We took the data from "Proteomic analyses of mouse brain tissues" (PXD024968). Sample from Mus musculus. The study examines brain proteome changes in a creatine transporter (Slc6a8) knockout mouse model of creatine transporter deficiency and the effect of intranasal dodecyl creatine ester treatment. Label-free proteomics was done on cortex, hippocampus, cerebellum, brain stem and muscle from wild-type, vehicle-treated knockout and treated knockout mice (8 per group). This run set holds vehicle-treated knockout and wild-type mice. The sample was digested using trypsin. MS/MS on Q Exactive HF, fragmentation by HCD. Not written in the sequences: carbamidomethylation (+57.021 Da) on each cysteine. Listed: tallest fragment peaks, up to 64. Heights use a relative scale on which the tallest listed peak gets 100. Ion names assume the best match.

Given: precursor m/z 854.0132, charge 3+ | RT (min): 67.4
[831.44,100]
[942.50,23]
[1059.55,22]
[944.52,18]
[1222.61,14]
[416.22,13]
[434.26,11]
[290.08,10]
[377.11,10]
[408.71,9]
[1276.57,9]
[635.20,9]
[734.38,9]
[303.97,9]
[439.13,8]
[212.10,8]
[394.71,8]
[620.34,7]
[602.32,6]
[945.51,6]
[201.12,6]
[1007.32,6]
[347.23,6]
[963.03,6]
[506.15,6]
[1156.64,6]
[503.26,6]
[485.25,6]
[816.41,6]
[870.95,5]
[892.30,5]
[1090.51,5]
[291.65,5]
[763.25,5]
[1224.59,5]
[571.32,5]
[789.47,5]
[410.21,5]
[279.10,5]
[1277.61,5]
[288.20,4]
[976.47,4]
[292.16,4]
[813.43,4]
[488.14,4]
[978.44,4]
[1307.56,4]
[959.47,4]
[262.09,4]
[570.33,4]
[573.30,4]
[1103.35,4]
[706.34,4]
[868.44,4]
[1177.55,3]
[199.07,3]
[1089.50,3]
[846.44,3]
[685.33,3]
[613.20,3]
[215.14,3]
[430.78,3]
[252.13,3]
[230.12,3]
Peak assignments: 347.23 -> y(3) | 434.26 -> y(4) | 620.34 -> y(5) | 734.38 -> y(6) | 831.44 -> y(7) | 416.22 -> y(7) 2+ | 944.52 -> y(8) | 1059.55 -> y(9) | 1222.61 -> y(10) | 290.08 -> b(2) | 377.11 -> b(3) | 506.15 -> b(4) | 635.20 -> b(5) | 763.25 -> b(6) | 892.30 -> b(7) | 1007.32 -> b(8) | 602.32 -> y(5)-H2O | 813.43 -> y(7)-H2O | 488.14 -> b(4)-H2O | 1103.35 -> b(10)-H2O | 262.09 -> a(2) | 201.12 -> int SL | 212.10 -> int PN | 279.10 -> int YD | 439.13 -> int CYD | 685.33 -> int PNWSSL
Sequence: CESEEQEDGGGCYDIPNWSSLK, 99%
Elemental formula: C105H154N28O43S2; Calculated mass: 2559.0166 Da; Precursor error: +0.5 ppm; Matched intensity: 60%; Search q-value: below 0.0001; Precursor neutral mass: 2559.018 Da; Residues whose order the peaks leave open: C1-E2, G9-C12, S20-K22